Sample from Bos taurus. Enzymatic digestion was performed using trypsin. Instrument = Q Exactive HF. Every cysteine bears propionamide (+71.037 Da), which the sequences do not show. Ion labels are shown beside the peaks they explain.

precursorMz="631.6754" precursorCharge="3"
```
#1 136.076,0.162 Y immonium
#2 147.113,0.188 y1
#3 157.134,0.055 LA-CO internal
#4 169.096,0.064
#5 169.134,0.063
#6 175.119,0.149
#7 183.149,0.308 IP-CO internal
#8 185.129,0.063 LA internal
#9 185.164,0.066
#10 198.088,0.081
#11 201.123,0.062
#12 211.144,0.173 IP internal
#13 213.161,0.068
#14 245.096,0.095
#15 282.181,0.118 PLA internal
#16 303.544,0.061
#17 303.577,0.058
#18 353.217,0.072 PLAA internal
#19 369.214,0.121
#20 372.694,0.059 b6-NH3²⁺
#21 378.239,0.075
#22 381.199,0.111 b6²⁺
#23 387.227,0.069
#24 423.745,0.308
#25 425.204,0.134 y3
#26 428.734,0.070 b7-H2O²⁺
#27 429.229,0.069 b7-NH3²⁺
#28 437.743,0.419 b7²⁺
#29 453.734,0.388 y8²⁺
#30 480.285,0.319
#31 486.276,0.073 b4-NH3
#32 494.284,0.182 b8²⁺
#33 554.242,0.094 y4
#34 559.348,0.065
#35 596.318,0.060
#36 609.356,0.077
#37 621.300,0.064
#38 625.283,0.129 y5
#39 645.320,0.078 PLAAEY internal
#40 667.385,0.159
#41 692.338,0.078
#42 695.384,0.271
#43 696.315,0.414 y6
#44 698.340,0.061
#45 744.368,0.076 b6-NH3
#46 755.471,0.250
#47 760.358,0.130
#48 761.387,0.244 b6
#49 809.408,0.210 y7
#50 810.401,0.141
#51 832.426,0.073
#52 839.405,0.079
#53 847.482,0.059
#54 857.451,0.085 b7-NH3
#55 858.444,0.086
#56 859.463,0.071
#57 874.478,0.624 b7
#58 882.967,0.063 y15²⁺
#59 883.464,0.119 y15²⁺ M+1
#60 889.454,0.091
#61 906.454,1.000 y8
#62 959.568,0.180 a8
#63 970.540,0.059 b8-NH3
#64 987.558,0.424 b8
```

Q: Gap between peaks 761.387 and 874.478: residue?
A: Measured gap 113.091 versus residue mass 113.084: a match to leucine or isoleucine (L/I).

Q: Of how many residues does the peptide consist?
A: Residues: 16.

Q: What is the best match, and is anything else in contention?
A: KFAREEIIPLAAEYDK (0.99)

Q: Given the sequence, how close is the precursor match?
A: Since the calculated m/z is 631.6754, the error works out to 0.0 ppm.